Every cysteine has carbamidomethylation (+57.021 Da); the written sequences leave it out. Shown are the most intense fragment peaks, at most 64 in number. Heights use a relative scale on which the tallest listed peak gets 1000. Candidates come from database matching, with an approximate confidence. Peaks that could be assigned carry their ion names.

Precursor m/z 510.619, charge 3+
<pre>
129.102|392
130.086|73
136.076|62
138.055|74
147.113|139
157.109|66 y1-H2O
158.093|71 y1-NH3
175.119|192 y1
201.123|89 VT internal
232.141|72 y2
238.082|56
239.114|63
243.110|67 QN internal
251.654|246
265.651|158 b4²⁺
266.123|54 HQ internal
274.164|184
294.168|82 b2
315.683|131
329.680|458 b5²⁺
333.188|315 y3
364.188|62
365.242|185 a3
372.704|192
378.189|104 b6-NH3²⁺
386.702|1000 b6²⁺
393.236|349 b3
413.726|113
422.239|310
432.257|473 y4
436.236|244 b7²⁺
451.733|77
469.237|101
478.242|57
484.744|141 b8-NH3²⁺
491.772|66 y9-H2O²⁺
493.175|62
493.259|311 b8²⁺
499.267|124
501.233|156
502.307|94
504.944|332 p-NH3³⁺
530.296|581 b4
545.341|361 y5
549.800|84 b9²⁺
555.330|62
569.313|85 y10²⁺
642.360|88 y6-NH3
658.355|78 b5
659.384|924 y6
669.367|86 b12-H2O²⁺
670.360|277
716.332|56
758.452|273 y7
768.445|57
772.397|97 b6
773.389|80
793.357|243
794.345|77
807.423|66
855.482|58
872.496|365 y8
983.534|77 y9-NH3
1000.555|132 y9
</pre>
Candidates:
1. RHVHQNVNLVTGR | 0.99
Modifications: none
Monoisotopic mass: 1528.8335 Da
Matched intensity: 68%
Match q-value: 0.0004
Protein's organism: Dicentrarchus labrax
Measured neutral mass: 1528.835 Da
Termini: one end was not made by the enzyme

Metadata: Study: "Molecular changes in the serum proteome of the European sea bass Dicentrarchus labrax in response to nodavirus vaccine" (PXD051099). Material from Dicentrarchus labrax was analysed. Conditions of this sample: material: blood serum. enzyme=trypsin. Spectra from Orbitrap Exploris 480.